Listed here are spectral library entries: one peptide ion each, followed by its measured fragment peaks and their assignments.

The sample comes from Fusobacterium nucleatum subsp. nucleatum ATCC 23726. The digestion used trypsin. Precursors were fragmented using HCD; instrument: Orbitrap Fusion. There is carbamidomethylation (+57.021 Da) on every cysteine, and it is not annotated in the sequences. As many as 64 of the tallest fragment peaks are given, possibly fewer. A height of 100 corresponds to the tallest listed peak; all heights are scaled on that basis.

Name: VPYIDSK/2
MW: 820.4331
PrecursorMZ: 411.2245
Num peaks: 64
101.107 5 immonium K
105.066 6
110.071 11
120.081 39
129.102 72 y1-H2O
130.086 59 y1-NH3
136.076 100 immonium Y
142.098 6
147.113 100 y1
157.134 10
158.093 9
169.134 9 a2
173.129 8
175.119 48
177.102 5
183.113 27
197.129 7 b2
201.124 22
204.135 7
205.098 9
209.104 6
216.135 12 y2-H2O
219.150 8
229.119 11
233.129 54
234.145 68 y2
235.145 47
236.148 70
247.145 6
249.160 19
257.161 20
261.124 41
263.141 6
264.143 8
274.188 9
277.155 7
288.083 6
292.130 5
293.169 11
310.177 28
311.180 79
320.125 11
331.162 6 y3-H2O
349.173 31 y3
361.690 6 y6++
374.208 6 internal-PYI
389.147 5
392.183 10 internal-YID
404.230 5
407.157 7
421.257 5
461.252 6
462.257 18 y4
478.278 84
489.236 16 internal-PYID
548.285 5
576.278 18
593.305 56
606.337 7
625.320 22 y5
690.322 5
691.310 5
708.332 29
722.373 5 y6
Reliability: 99%

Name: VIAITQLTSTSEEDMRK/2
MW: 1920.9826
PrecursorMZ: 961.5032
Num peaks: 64
157.134 11 internal-IA-CO
173.128 11
173.457 19
175.119 17
185.129 17 internal-IA
185.165 48 a2
197.129 14 internal-IT-H2O
199.180 14
200.139 17
201.124 16
213.160 71 b2
215.139 19 internal-IT
227.176 17
228.134 14
230.077 13
230.114 21 internal-TQ
240.135 17
260.197 14
274.104 13
284.197 100 b3
286.177 10 internal-AIT
306.160 12
319.161 23
325.187 16
343.162 12
367.235 10
397.281 12 b4
405.177 12
414.235 11 internal-AITQ
432.246 14
434.255 47 y3
498.329 11 b5
504.279 13
540.298 14
549.282 10 y4
595.307 13
657.271 11
732.442 17
734.339 13
748.389 11
829.355 21
834.397 22
894.403 16 y7
908.501 15
918.437 19
963.435 12
995.448 24 y8
1034.473 31
1055.429 12
1079.584 29
1082.481 43 y9
1108.578 28
1133.546 11
1151.631 31
1165.570 54
1183.526 84 y10
1216.617 12
1242.646 13
1291.613 13
1293.673 10
1296.609 50 y11
1392.657 12
1424.669 31 y12
1525.716 52 y13
Reliability: 99%